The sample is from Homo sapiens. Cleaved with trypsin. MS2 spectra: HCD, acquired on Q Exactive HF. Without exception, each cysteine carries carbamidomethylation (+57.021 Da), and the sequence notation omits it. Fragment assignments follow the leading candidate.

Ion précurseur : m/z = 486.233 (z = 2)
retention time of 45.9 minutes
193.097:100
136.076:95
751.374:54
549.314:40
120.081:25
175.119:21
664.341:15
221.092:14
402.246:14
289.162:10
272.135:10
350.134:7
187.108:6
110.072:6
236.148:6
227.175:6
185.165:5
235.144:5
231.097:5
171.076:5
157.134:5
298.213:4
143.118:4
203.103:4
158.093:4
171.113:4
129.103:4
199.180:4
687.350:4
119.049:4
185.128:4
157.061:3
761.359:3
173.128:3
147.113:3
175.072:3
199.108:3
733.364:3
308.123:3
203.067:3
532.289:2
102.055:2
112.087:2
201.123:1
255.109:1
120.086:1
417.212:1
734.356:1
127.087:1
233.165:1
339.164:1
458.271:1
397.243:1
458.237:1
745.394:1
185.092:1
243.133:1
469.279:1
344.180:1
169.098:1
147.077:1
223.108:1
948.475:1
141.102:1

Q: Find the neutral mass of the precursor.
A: The expression (m/z − 1.00728) × 2 evaluates to 970.451 Da.

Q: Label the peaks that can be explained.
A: 175.119: y1+ +R, 289.162: y2+ +N, 402.246: y3+ +I, 549.314: y4+ +F, 664.341: y5+ +D, 751.374: y6+ +S, 221.092: b2+ +GY, 308.123: b3+ +S, 158.093: y1-NH3+, 272.135: y2-NH3+, 532.289: y4-NH3+, 733.364: y6-H2O+, 193.097: a2+, 175.072: int SD-CO, 203.067: int SD, 350.134: int SDF, 112.087: imm(R-NH3), 120.081: imm(F), 136.076: imm(Y)

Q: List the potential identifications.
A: GYSDFINR
Estimated confidence: 99%

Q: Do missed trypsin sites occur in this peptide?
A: None were missed.